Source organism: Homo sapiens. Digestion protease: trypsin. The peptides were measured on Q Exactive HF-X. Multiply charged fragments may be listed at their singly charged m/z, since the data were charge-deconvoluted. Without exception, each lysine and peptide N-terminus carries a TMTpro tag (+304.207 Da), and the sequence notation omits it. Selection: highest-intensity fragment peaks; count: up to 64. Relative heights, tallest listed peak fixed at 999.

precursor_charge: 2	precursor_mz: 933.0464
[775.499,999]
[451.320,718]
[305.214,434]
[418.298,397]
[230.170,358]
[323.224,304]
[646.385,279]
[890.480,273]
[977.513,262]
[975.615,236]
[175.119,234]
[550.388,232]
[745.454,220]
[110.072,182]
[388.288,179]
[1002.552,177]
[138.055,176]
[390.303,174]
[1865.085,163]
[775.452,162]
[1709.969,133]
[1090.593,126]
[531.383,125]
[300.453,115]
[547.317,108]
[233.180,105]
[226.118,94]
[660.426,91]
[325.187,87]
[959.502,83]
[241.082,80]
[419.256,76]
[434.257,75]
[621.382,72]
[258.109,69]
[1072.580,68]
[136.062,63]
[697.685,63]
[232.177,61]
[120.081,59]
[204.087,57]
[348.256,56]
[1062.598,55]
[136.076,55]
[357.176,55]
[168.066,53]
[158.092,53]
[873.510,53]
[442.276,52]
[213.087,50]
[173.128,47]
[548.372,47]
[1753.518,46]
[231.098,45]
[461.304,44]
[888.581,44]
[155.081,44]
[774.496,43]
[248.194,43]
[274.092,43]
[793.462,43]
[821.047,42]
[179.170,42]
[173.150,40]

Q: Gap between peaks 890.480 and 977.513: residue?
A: A difference of 87.033 is observed; it matches serine (S), residue mass 87.032.

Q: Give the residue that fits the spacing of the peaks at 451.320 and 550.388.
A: Spacing 99.068 -> valine (V), residue mass 99.068.

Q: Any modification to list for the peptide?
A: Yes - deamidation on N5.

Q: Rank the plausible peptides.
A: ILEDN(deam)SIPQVK, firm, 99%

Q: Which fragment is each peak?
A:
226.118 PQ internal
305.214 whole tag
325.187 PQV internal
390.303 a(1)
418.298 b(1)
451.320 y(1)
531.383 b(2)
550.388 y(2)
660.426 b(3)
775.452 b(4)
775.499 y(4)
888.581 y(5)
890.480 b(5)
959.502 b(6)-H2O
975.615 y(6)
977.513 b(6)
1062.598 a(7)
1072.580 b(7)-H2O
1090.593 b(7)
1865.085 p

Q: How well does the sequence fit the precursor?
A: The error is -1.1 ppm, given a calculated m/z of 933.0474.